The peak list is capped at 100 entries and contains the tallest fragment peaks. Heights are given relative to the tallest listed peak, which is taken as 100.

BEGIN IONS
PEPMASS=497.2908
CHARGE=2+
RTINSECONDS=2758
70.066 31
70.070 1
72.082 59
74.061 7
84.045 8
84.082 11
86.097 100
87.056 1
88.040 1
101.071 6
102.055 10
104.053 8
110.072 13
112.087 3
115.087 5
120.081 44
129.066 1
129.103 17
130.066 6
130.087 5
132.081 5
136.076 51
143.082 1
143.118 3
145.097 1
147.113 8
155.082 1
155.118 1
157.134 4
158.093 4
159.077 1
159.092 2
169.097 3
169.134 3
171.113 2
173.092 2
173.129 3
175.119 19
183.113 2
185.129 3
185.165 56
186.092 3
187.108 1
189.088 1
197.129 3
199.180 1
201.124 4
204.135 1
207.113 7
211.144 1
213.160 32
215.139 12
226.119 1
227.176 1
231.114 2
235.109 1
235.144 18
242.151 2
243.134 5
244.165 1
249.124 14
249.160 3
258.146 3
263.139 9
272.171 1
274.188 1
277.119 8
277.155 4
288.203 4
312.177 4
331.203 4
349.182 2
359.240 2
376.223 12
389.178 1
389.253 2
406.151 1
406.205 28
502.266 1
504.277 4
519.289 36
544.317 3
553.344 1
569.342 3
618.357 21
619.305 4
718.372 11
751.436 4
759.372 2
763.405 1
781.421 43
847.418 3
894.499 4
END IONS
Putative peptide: VLYVLGSSR
Certainty: 99%
Mods: none | Chemical formula: C45H76N12O13 | Calculated mass: 992.5655 Da | Error: +1.6 ppm | Matched intensity: 60% | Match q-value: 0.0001 | Protein match: Transglycosylase SLT domain protein (MXAN_3344, Q1D731) | Position in protein: 368-376 | Protein's organism: Myxococcus xanthus | Neutral mass: 992.567 Da
Assigned peaks:
y1	175.12
y3	349.18
y4	406.21
y5	519.29
y6	618.36
y7	781.42
y8	894.50
b2	213.16
b3	376.22
y1-NH3	158.09
y4-NH3	389.18
y5-NH3	502.27
y7-H2O	763.41
a2	185.17
internal-LG-CO	143.12
internal-LG	171.11
internal-YV-CO	235.14
internal-LY-CO	249.16
internal-LGS	258.15
internal-YV	263.14
internal-LY	277.16
V immonium	72.08
L/I immonium	86.10
R-NH3 immonium	112.09
Y immonium	136.08
Probably co-isolated: FEVDDLTR/2 at m/z 497.75, with b2 277.12, y3 389.25, y4 504.28, y5 619.31, y6 718.37, y7 847.42

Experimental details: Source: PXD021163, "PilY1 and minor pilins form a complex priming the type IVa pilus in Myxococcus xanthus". Origin (species): Myxococcus xanthus DK 1622. Sample conditions: strain: DK1622 derivative. Peptides were produced with trypsin as the protease. Acquired on Q Exactive.